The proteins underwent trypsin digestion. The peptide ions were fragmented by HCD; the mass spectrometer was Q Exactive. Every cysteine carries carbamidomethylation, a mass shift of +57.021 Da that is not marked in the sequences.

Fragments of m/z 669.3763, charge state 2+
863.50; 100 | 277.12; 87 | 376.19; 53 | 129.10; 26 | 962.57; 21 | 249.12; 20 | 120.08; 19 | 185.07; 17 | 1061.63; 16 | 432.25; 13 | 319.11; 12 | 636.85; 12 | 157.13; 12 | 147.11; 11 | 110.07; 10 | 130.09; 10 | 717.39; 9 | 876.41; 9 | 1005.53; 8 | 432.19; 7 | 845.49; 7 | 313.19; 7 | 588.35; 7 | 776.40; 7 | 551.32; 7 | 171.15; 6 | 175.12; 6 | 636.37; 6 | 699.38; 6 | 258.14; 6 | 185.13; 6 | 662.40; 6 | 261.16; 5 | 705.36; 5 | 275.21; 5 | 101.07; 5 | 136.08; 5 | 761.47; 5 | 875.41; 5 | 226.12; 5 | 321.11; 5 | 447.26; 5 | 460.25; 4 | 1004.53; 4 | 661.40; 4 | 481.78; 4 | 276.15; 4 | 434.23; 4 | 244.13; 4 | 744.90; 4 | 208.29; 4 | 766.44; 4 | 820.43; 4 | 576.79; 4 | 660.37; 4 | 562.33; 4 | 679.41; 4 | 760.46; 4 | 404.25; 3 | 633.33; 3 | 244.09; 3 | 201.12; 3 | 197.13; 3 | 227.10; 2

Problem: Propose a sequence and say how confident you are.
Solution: FEVVPSKFKEK (0.99)

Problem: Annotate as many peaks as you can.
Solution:
  147.11 y1
  276.15 y2
  404.25 y3
  551.32 y4
  679.41 y5
  766.44 y6
  863.50 y7
  432.25 y7^2+
  962.57 y8
  481.78 y8^2+
  1061.63 y9
  277.12 b2
  376.19 b3
  129.10 y1-H2O
  130.09 y1-NH3
  258.14 y2-H2O
  661.40 y5-H2O
  845.49 y7-H2O
  249.12 a2
  660.37 precursor-H2O^2+
  197.13 int. VP
  313.19 int. PSK
  460.25 int. PSKF
  588.35 int. PSKFK
  717.39 int. PSKFKE
  120.08 imm(F)

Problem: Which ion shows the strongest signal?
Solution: Identity of m/z 863.50: y7 - the last 7 residues (PSKFKEK), charge 1+.

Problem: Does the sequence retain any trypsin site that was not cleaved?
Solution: 2 missed: after K7 and K9.

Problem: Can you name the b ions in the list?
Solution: b2 and b3.

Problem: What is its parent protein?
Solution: Probable bifunctional dTTP/UTP pyrophosphatase/methyltransferase protein (ASMTL, O95671), residues 35 to 45.